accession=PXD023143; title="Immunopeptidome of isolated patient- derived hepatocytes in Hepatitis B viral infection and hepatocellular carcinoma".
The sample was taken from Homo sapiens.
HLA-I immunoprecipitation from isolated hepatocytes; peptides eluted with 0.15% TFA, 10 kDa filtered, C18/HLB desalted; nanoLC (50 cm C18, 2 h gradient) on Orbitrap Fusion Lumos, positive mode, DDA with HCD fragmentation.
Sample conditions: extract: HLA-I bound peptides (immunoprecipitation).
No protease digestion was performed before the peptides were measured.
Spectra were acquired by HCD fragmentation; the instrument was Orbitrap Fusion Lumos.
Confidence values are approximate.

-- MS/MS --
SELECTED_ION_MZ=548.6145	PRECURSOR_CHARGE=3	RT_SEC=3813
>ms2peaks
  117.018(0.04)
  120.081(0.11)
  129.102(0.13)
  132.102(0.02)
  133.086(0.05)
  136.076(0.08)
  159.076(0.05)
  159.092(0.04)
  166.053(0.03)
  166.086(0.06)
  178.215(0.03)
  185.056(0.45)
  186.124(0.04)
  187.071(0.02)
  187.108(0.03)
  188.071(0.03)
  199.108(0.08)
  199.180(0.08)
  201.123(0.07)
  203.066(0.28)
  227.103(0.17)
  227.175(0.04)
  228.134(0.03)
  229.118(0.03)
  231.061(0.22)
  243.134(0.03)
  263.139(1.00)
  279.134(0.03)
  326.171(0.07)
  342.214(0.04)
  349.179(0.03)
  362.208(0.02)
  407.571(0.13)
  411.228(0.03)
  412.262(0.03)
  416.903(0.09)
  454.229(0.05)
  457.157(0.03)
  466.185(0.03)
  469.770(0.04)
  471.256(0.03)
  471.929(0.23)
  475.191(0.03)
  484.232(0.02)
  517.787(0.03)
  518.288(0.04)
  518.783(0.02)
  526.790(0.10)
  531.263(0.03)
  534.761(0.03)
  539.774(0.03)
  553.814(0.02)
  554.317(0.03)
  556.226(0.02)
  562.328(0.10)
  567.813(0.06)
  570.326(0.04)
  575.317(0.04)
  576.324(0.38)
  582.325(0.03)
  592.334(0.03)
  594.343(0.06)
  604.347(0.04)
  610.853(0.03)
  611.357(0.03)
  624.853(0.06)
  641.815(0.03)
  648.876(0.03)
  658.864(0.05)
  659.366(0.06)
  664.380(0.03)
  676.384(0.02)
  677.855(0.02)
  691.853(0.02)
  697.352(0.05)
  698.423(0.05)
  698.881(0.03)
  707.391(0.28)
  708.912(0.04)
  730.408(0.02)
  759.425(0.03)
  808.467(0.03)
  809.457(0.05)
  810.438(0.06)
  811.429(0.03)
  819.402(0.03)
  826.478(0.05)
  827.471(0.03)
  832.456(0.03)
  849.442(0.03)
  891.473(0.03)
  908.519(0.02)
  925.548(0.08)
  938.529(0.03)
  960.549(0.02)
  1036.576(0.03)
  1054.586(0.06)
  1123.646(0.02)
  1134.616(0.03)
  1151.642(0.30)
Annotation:
166.086 → y1
263.139 → y2
362.208 → y3
604.347 → y5
832.456 → y7
960.549 → y8
594.343 → y10^2+
658.864 → y11^2+
707.391 → y12^2+
471.929 → y12^3+
231.061 → b2
457.157 → b4
556.226 → b5
641.815 → b11^2+
698.881 → y12-17^2+
203.066 → a2
326.171 → internal PEV
342.214 → internal KNV
454.229 → internal PEVQ
471.256 → internal VQKD
582.325 → internal PEVQK
697.352 → internal PEVQKD
120.081 → immonium F
659.366 → y11^2+ iso1
Candidate peptides: {"DDPEVQKDIKNVPF": "99%"}
Chemical formula: C73H114N18O25
Calculated mass: 1642.8203 Da
Mass error: +0.9 ppm
Explained intensity: 40%
Cleavages seen: 10 of 13
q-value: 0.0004
Protein match: Stress-70 protein, mitochondrial (HSPA9, P38646)
Position in protein: 129-142
Organism: Homo sapiens
Measured neutral mass: 1642.822 Da
Order not shown by the fragments: D8-I9, K10-N11